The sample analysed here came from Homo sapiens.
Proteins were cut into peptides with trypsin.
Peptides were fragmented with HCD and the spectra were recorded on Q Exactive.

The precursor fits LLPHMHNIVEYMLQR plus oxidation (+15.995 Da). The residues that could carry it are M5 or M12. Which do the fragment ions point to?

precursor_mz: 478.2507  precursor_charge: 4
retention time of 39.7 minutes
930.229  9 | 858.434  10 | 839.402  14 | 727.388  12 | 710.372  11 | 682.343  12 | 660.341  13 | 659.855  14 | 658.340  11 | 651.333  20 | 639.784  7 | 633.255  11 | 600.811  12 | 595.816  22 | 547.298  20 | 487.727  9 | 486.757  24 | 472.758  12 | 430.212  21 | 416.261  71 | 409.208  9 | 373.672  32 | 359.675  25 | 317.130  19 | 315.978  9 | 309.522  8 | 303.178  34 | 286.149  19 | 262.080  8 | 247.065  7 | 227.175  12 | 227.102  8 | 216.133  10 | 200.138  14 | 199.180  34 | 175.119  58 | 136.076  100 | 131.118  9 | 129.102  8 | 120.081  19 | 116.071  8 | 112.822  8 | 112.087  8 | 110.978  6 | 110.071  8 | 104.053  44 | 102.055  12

Looking at b7++ at 430.212, b8++ at 486.757 and y4+ at 547.298, the match is with M5, not with M12. The modification resides on M5; written in full, LLPHM[Oxidation]HNIVEYMLQR.

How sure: firm, 99%
Peak annotations: {"y1+": 175.119, "y2+": 303.178, "y3+": 416.261, "y4+": 547.298, "y5+": 710.372, "y6+": 839.402, "b2+": 227.175, "b7++": 430.212, "b8++": 486.757, "b10++": 600.811, "b11++": 682.343, "y2-NH3+": 286.149, "a2+": 199.180, "int PHM[Oxidation]HN": 633.255, "imm(E)": 102.055, "imm(M)": 104.053, "imm(H)": 110.071, "imm(R-NH3)": 112.087, "imm(Y)": 136.076}